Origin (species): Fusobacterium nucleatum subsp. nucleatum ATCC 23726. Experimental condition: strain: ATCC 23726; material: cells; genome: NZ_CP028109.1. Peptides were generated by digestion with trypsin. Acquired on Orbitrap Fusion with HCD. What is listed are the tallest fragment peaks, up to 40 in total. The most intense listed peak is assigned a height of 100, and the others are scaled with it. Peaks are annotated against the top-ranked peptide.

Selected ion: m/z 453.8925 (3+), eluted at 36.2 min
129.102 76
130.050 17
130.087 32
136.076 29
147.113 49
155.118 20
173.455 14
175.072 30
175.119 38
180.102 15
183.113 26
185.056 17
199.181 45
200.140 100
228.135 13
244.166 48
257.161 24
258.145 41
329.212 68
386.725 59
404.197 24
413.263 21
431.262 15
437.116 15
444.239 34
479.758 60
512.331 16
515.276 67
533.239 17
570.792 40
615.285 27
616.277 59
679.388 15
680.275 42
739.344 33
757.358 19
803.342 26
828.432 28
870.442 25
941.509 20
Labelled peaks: y(1) at 175.119, y(5)^2 at 329.212, y(6)^2 at 386.725, y(7)^2 at 444.239, y(8)^2 at 479.758, y(9)^2 at 515.276, y(2)-NH3 at 257.161, y(3)-NH3 at 413.263, y(4)-NH3 at 512.331, y(7)-NH3 at 870.442, y(10)-NH3^2 at 570.792, b(2)-H2O at 185.056, a(2) at 175.072
Peptide call: DSQAADDQVRVR
Confidence: 0.99
Precursor mass error: +1.3 ppm | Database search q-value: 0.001 | Precursor neutral mass: 1358.656 Da | Residues the ladder does not order: D1-Q3, Q8-V11